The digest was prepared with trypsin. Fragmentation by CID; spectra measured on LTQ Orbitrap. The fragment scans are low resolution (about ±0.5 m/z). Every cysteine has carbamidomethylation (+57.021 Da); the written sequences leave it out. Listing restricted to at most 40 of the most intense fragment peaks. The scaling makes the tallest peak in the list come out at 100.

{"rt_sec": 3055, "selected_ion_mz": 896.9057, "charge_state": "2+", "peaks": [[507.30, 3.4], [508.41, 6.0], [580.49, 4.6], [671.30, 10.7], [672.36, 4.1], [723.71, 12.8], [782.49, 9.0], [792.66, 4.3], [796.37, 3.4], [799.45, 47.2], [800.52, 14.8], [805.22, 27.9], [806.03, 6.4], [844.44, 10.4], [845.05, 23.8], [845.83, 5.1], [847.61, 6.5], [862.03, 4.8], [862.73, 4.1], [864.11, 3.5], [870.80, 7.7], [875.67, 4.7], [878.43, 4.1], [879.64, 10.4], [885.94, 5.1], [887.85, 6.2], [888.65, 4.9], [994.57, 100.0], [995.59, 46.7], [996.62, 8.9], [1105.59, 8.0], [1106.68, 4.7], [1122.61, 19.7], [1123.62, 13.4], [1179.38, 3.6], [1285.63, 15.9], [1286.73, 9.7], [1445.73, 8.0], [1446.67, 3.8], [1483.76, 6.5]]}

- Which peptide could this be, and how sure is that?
  ALYCYQPDTEEIYK (confidence 99%)

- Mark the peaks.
  y6 = 782.49 | y8 = 994.57 | y9 = 1122.61 | y10 = 1285.63 | y11 = 1445.73 | y11²⁺ = 723.71 | y12²⁺ = 805.22 | b4 = 508.41 | b5 = 671.30 | b6 = 799.45 | b12 = 1483.76 | y9-NH3 = 1105.59 | b7-H2O = 878.43 | b5 13C = 672.36 | b6 13C = 800.52 | y8 13C = 995.59 | y9-NH3 13C = 1106.68 | y9 13C = 1123.62 | y10 13C = 1286.73 | y11 13C = 1446.67

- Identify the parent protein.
  Calmodulin-regulated spectrin-associated protein 1 (Camsap1, A2AHC3), residues 1504 to 1517.

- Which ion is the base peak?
  Assignment for m/z 994.57: y8, i.e. the last 8 residues (PDTEEIYK), charge 1+.